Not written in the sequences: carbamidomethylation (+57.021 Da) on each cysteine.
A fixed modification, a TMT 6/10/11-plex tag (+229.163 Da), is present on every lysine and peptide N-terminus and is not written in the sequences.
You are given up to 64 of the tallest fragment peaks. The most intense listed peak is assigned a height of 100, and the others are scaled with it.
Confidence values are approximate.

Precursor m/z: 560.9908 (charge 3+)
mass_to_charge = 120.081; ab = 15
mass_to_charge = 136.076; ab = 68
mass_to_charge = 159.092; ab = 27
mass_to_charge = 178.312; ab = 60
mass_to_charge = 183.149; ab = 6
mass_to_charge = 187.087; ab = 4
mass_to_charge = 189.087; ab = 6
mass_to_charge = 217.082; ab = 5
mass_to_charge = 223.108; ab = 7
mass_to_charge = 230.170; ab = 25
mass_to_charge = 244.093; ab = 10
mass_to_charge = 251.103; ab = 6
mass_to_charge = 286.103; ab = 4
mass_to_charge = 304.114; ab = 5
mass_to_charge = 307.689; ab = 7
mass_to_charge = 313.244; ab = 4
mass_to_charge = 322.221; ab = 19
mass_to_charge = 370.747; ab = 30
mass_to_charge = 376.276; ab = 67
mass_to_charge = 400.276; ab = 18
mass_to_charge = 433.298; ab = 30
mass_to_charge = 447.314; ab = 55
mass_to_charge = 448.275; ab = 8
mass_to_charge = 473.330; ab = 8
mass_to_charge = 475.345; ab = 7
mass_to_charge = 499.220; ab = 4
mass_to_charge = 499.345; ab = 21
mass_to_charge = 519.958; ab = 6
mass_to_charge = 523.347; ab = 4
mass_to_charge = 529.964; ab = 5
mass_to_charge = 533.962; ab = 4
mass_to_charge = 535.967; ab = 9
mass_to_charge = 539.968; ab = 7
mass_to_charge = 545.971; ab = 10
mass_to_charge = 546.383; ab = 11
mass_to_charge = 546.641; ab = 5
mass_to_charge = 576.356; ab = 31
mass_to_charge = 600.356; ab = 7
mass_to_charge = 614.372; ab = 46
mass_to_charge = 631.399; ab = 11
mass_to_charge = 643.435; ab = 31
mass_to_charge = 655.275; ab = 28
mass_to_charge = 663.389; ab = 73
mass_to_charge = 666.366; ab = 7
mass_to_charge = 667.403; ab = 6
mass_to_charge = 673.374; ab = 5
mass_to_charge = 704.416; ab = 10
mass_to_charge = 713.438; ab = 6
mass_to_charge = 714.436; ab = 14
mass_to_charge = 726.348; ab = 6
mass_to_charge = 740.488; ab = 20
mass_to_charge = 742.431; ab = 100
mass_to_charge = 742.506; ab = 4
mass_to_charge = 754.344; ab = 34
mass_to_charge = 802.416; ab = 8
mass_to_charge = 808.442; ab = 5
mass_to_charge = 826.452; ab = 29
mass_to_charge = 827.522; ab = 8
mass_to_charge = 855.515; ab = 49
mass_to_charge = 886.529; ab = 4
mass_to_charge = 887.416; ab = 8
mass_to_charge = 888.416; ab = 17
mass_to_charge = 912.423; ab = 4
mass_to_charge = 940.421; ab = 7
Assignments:
ion	m/z
imm Y	136.076
SE-CO internal	189.087
SE internal	217.082
YS-CO internal	223.108
whole tag	230.170
DQ internal	244.093
YS internal	251.103
y1	376.276
b2	400.276
y2	447.314
b3	499.345
y3	576.356
b4	614.372
y4	663.389
a5	714.436
b5	742.431
y5-H2O	808.442
y5	826.452
a6	827.522
b6	855.515
Top candidate: GIVDQLYSEAK 0.99
PTMs: only the fixed ones
Molecular formula: C70[13C]8H127N15[15N]2O23
Theoretical neutral mass: 1679.9500 Da
Mass error: +0.3 ppm
Intensity explained: 55%
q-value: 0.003
Observed mass: 1679.951 Da
Order not shown by the fragments: G1-I2

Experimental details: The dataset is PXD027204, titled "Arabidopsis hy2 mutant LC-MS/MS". Organism(s): Arabidopsis thaliana. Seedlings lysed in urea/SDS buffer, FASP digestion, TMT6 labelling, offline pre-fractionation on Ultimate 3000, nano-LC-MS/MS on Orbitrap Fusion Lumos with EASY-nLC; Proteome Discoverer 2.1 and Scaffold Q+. Experimental condition: strain: Col-4; material: seedlings; genotype: wild type; medium: half-strength Murashige and Skoog, 1% sucrose, agar; fraction: 5. enzyme=trypsin. Note that the data were acquired on Orbitrap Fusion Lumos with HCD fragmentation.